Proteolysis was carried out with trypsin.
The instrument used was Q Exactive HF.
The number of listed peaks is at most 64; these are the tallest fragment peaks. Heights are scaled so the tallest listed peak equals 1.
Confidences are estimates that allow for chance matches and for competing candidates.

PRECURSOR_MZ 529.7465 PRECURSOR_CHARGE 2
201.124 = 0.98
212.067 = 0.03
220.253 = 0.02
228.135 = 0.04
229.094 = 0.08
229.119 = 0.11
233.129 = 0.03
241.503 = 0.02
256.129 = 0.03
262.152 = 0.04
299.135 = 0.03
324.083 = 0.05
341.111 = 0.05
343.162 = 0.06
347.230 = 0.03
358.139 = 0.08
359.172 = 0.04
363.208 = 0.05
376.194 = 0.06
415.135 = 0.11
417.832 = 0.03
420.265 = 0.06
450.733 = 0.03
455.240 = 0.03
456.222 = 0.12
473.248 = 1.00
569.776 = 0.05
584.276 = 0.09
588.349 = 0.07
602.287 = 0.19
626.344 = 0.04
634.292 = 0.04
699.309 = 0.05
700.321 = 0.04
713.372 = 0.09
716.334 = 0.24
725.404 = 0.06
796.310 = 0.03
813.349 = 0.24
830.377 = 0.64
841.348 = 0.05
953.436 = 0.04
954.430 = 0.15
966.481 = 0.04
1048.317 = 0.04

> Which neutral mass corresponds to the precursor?
1057.478 Da, calculated as (m/z − 1.00728) × 2.

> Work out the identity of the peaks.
{"201.124": "a2", "228.135": "internal IN", "229.094": "internal NN", "229.119": "b2", "262.152": "y2", "299.135": "internal PNS", "343.162": "b3", "358.139": "internal NNE", "359.172": "y3-NH3", "376.194": "y3", "455.240": "y4-H2O", "456.222": "y4-NH3", "473.248": "y4", "584.276": "y5-H2O", "602.287": "y5", "699.309": "y6-NH3", "716.334": "y6", "813.349": "y7-NH3", "830.377": "y7"}

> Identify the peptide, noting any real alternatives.
DINNEPNSR
Estimated confidence: high, 99%

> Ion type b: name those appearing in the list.
b2 and b3.

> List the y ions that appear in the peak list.
y2, y3, y4, y5, y6 and y7.

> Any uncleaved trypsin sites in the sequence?
Missed cleavages: none.